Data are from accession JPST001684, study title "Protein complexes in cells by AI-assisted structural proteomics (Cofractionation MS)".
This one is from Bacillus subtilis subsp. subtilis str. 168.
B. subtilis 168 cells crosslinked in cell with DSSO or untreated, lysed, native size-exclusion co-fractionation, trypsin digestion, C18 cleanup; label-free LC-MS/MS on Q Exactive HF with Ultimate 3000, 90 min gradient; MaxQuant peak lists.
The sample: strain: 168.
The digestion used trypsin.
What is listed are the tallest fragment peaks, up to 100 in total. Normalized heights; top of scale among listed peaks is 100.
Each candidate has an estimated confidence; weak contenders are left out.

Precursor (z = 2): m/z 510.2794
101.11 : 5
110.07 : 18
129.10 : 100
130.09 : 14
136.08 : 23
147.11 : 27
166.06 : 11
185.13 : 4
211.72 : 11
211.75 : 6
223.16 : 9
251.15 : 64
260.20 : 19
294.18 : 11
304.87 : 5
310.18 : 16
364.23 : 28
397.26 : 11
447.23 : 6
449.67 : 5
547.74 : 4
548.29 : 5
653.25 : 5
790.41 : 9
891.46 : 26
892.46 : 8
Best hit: KTELTHYK
Est. probability: 99%
Competing matches: none close
PTMs: none
Formula: C46H74N12O14
Share of listed intensity explained: 55%
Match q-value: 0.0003
Organism: Bacillus subtilis
Residues the ladder does not order: E3-L4
Assignments:
  101.11 a1
  110.07 immonium H
  129.10 y1-H2O
  130.09 y1-NH3
  136.08 immonium Y
  147.11 y1
  310.18 y2
  447.23 y3
  548.29 y4
  790.41 y6
  891.46 y7